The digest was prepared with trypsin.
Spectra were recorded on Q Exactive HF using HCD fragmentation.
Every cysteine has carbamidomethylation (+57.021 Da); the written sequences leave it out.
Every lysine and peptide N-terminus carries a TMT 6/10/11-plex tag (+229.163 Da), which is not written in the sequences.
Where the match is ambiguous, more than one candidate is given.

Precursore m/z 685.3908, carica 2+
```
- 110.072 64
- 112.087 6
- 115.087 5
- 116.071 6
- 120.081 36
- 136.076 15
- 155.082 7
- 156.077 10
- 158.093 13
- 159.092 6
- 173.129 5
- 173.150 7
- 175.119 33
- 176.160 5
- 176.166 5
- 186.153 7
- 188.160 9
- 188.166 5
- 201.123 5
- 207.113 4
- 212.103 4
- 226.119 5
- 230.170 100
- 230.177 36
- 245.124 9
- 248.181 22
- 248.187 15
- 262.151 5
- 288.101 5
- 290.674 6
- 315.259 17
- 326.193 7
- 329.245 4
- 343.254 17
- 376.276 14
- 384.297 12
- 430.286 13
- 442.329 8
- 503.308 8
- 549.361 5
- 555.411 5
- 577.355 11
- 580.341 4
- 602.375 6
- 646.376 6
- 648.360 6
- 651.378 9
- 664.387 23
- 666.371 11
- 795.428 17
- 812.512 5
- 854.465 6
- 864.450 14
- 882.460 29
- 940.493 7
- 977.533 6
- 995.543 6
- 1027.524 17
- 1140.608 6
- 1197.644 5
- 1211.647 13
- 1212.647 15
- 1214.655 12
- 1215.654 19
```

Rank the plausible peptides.
LSFSMSLLSR - 0.99

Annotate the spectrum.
[(112.087, "immonium R-NH3"), (120.081, "immonium F"), (158.093, "y1-NH3"), (175.119, "y1"), (230.170, "whole tag"), (245.124, "y2-NH3"), (262.151, "y2"), (315.259, "a1"), (343.254, "b1"), (430.286, "b2"), (549.361, "a3"), (577.355, "b3"), (646.376, "b4-H2O"), (664.387, "b4"), (795.428, "b5"), (854.465, "a6"), (864.450, "b6-H2O"), (882.460, "b6"), (940.493, "y8"), (977.533, "b7-H2O"), (995.543, "b7"), (1027.524, "y9")]

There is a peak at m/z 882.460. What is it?
m/z: 882.460 | Ion: b6 | Description: the first 6 residues (LSFSMS), charge 1+

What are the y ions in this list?
y1, y2, y8 and y9.

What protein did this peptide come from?
Helicase MOV-10 (MOV10, Q9HCE1), residues 427 to 436.